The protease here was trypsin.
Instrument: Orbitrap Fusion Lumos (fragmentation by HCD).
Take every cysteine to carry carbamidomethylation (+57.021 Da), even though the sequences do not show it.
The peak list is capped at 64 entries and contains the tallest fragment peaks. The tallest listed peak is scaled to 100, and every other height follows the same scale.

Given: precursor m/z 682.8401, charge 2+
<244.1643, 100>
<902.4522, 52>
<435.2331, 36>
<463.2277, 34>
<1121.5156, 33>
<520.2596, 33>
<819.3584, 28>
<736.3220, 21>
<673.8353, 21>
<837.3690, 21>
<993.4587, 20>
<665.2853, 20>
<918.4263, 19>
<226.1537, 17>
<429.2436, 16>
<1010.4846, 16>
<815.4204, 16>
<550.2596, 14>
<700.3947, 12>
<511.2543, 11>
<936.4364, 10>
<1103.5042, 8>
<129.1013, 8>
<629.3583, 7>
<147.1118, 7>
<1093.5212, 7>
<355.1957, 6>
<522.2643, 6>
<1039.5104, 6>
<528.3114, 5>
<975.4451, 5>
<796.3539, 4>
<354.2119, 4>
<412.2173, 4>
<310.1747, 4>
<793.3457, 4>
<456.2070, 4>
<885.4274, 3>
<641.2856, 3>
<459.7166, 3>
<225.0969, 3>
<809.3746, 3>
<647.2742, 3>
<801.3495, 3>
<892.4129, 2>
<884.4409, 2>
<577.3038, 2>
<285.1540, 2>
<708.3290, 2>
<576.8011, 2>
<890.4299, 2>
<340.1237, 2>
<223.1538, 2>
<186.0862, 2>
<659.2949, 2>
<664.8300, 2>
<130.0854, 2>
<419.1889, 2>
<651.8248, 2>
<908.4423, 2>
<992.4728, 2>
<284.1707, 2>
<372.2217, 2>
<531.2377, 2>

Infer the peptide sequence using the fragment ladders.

Charge 2+ and m/z 682.8401 put the neutral mass of the precursor at 1363.666 Da.

Starting from water plus a proton (19.018), the y series reads from the C-terminus:
y1 147.1118: +128.0940 = K
y2 244.1643: +97.0525 = P
y3 372.2217: +128.0574 = Q
y4 429.2436: +57.0219 = G
y5 528.3114: +99.0678 = V
y6 629.3583: +101.0469 = T
y7 700.3947: +71.0364 = A
y8 815.4204: +115.0257 = D
y9 902.4522: +87.0318 = S
y10 1039.5104: +137.0582 = H
The whole peptide (MH+) lies 325.16 above the last y ion, matching residues left unassigned

b ions: N-terminus first, starting mass one proton (1.007):
b ion 463.2277: +462.2204 = residues left unassigned
b ion 550.2596: +87.0319 = S
b ion 665.2853: +115.0257 = D
b ion 736.3220: +71.0367 = A
b ion 837.3690: +101.0470 = T
b ion 936.4364: +99.0674 = V
b ion 993.4587: +57.0223 = G
b ion 1121.5156: +128.0569 = Q
What is left from the last b ion to MH+ less water: 225.15 = a mass that would fit K + P

What the steps support is [325.16 Da]HSDATVGQPK; they leave the rest open.

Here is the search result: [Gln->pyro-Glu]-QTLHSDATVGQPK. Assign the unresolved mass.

[Gln->pyro-Glu]-QTL weighs 325.164, for the gap of 325.16.
The whole peptide comes to 1363.673 Da, against 1363.666 measured.

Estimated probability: 99%
Peaks accounted for: 147.1118 = y1; 244.1643 = y2; 372.2217 = y3; 429.2436 = y4; 528.3114 = y5; 629.3583 = y6; 700.3947 = y7; 815.4204 = y8; 902.4522 = y9; 1039.5104 = y10; 520.2596 = y10++; 576.8011 = y11++; 463.2277 = b4; 550.2596 = b5; 665.2853 = b6; 736.3220 = b7; 837.3690 = b8; 419.1889 = b8++; 936.4364 = b9; 993.4587 = b10; 1121.5156 = b11; 129.1013 = y1-H2O; 130.0854 = y1-NH3; 226.1537 = y2-H2O; 354.2119 = y3-H2O; 355.1957 = y3-NH3; 412.2173 = y4-NH3; 884.4409 = y9-H2O; 885.4274 = y9-NH3; 511.2543 = y10-H2O++; 647.2742 = b6-H2O; 819.3584 = b8-H2O; 918.4263 = b9-H2O; 459.7166 = b9-H2O++; 975.4451 = b10-H2O; 1103.5042 = b11-H2O; 435.2331 = a4; 522.2643 = a5; 708.3290 = a7; 809.3746 = a8; 908.4423 = a9; 1093.5212 = a11; 673.8353 = prec-H2O++; 186.0862 = internal-GQ; 225.0969 = internal-HS; 285.1540 = internal-VGQ; 340.1237 = internal-HSD; 577.3038 = y11++ iso1